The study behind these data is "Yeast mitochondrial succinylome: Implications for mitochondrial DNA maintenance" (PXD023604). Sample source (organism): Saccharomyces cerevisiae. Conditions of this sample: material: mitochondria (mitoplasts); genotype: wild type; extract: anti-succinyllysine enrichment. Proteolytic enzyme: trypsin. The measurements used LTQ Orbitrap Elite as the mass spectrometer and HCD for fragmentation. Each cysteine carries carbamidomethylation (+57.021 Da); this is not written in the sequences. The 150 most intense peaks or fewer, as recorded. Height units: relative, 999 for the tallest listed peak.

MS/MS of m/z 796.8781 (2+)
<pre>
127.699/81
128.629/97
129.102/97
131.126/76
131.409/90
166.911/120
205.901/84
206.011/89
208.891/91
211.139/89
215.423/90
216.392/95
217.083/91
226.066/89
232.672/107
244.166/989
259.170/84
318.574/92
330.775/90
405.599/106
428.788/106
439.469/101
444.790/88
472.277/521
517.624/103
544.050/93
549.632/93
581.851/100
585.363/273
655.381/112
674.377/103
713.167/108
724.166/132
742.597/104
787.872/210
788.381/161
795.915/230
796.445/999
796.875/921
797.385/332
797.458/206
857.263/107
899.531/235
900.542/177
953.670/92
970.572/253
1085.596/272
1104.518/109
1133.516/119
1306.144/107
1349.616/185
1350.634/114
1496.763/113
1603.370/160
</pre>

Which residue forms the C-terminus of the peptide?
That is lysine (K).

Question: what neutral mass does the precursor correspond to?
1591.742 Da [(m/z − 1.00728) × 2].

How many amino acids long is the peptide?
14 residues.

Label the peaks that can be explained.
{"129.102": "y1-H2O", "217.083": "b2", "244.166": "y2", "472.277": "y3", "585.363": "y4", "787.872": "precursor-H2O++", "788.381": "precursor-H2O++ 13C", "899.531": "y7", "900.542": "y7 13C", "970.572": "y8", "1085.596": "y9", "1349.616": "b12"}

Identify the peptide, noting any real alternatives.
1. TDGSM(+15.99)DASNILK(+100.02)PK, 99%

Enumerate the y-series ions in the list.
y2, y3, y4, y7, y8 and y9.

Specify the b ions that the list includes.
b2 and b12.

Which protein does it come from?
Heat shock protein 78, mitochondrial (HSP78, P33416), residues 226 to 239.